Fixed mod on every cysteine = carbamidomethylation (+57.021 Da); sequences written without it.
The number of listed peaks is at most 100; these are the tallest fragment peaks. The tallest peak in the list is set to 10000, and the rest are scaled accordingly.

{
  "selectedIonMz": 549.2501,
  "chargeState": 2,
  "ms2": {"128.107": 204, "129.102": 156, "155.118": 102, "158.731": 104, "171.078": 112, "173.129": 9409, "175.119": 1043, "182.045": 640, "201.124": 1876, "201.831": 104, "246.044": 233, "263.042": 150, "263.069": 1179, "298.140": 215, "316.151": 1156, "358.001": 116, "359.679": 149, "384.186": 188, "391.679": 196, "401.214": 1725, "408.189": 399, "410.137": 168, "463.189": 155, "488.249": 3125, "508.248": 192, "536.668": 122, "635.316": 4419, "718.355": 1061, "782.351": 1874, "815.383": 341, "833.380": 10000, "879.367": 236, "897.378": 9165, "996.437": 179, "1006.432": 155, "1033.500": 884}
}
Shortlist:
- TVDM(ox)FSPER, very strong
PTMs: oxidation on M4 | Formula: C46H72N12O17S | Calculated mass: 1096.4859 Da | Matched intensity: 92% | Backbone bonds with an ion: 6 of 8 | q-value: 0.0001 | Taxon: Trichoplusia ni | Measured neutral mass: 1096.486 Da
Peak labels: a_2 173.129, y_1 175.119, b_2 201.124, int DM(ox) 263.069, b_3-H2O 298.140, b_3 316.151, y_6-CH4SO 2+ 359.679, y_3-NH3 384.186, y_6 2+ 391.679, y_3 401.214, int DM(ox)F 410.137, b_4 463.189, y_4 488.249, y_5 635.316, y_6-CH4SO 718.355, y_6 782.351, y_7-CH4SO 833.380, y_7-H2O 879.367, y_7 897.378

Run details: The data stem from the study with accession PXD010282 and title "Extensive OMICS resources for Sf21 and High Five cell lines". The study's record names Spodoptera frugiperda and Trichoplusia ni. Sample details: strain: High Five; material: cells; extract: tryptic peptides, high pH reversed-phase prefractionated; method: MaxQuant Andromeda peak list, HCD FTMS. Digestion enzyme: trypsin. These are deconvoluted peaks, so an ion of higher charge, the precursor included, can appear at its 1+ m/z.